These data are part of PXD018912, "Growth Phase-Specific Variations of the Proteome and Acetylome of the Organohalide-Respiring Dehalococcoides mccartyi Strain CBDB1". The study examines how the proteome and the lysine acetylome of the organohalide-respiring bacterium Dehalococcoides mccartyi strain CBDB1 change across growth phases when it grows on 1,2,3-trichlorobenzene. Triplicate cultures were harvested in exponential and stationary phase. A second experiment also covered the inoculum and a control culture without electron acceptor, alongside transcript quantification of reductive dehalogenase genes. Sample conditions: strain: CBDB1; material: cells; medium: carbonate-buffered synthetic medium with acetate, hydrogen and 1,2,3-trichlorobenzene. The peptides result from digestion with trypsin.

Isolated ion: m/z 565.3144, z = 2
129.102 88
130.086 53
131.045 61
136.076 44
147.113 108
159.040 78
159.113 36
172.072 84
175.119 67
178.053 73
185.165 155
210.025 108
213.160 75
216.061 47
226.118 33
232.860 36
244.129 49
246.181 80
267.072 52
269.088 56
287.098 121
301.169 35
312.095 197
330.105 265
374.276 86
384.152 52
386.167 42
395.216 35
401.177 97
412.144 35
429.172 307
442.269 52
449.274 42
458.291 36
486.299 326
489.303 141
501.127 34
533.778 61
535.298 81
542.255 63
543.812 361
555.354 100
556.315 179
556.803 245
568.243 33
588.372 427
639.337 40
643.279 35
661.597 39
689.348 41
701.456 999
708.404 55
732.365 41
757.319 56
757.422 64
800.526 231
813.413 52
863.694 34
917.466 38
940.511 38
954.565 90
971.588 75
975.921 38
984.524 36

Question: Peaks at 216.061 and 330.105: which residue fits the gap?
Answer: A gap of 114.044 fits asparagine (N), residue mass 114.043.

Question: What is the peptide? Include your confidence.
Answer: [+43.0058]-DGNVIVDKVK
Probability: 85%

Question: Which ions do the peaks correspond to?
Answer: y6 at 701.46, y5 at 588.37, y9++ at 486.30, b4 at 429.17, b3 at 330.11, parent-NH3++ at 556.80, y7 at 800.53, b3-H2O at 312.10, internal-VI-CO at 185.17, y4 at 489.30, y1 at 147.11, a4 at 401.18, y9-NH3 at 954.57, y1-H2O at 129.10, y3 at 374.28, internal-GN at 172.07, y2 at 246.18, b1 at 159.04, internal-VI at 213.16, y9 at 971.59, b5 at 542.26, a1 at 131.05, y1-NH3 at 130.09, internal-VDKV at 442.27, internal-DK at 244.13, b2 at 216.06, y8-NH3++ at 449.27, b4-NH3 at 412.14

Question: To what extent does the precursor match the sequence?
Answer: Theoretical m/z = 565.3142, thus error = +0.3 ppm.

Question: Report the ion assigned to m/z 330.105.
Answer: mz=330.105; ion=b3; description=the first 3 residues (DGN), charge 1+

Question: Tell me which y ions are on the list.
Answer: y1, y2, y3, y4, y5, y6, y7 and y9.